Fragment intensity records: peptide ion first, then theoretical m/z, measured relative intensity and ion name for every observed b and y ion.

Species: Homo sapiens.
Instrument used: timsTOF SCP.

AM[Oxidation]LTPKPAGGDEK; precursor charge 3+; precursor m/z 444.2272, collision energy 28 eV
276.155	31 = y2+
332.164	29 = b3+
391.182	32 = y3+
433.212	52 = b4+
448.204	42 = y4+
449.735	44 = y9++
500.259	25 = y10++
505.225	62 = y5+
556.801	31 = y11++
576.262	52 = y6+
630.319	89 = y12++
673.315	100 = y7+
801.410	38 = y8+
898.463	20 = y9+

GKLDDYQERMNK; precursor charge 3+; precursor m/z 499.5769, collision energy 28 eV
410.695	84 = b7++
414.235	34 = b4+
475.217	83 = b8++
484.735	25 = y7++
542.248	100 = y8++
548.297	46 = y4+
599.761	73 = y9++
656.304	90 = y10++
675.809	69 = b11++
677.340	42 = y5+
692.325	41 = b6+
805.398	24 = y6+
1198.516	19 = y9+

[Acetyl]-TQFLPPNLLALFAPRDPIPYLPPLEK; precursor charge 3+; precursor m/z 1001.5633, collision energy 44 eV
272.124	27 = b2+
276.155	15 = y2+
389.239	12 = y3+
419.193	100 = b3+
532.277	24 = b4+
535.318	17 = y9++
583.345	14 = y5+
629.329	5 = b5+
696.429	14 = y6+
933.530	18 = y16++
956.545	8 = y8+
1236.207	34 = y22++
1366.283	7 = y24++

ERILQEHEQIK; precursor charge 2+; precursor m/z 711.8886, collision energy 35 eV
260.197	87 = y2+
388.255	67 = y3+
512.319	62 = b4+
517.298	78 = y4+
640.378	80 = b5+
654.357	51 = y5+
769.420	100 = b6+
911.458	49 = y7+
1024.542	61 = y8+
1035.522	70 = b8+

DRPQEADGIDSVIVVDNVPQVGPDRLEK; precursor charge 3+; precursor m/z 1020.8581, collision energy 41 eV
276.155	76 = y2+
545.341	76 = y4+
549.247	54 = b10++
569.814	77 = y10++
619.349	59 = y11++
676.370	100 = y12++
697.326	91 = b6+
733.884	95 = y13++
748.373	74 = b14++
812.353	52 = b7+
814.442	69 = y7+
912.442	52 = b17++
913.510	77 = y8+
961.976	48 = b18++
982.544	52 = y18++
1097.486	7 = b10+
1125.110	40 = y21++

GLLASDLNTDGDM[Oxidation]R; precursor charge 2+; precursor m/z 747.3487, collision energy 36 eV
284.197	92 = b3+
355.234	76 = b4+
494.203	66 = y4+
609.230	61 = y5+
670.377	21 = b7+
710.277	100 = y6+
784.420	56 = b8+
824.320	38 = y7+
1000.495	22 = b10+
1052.431	32 = y9+
1139.463	73 = y10+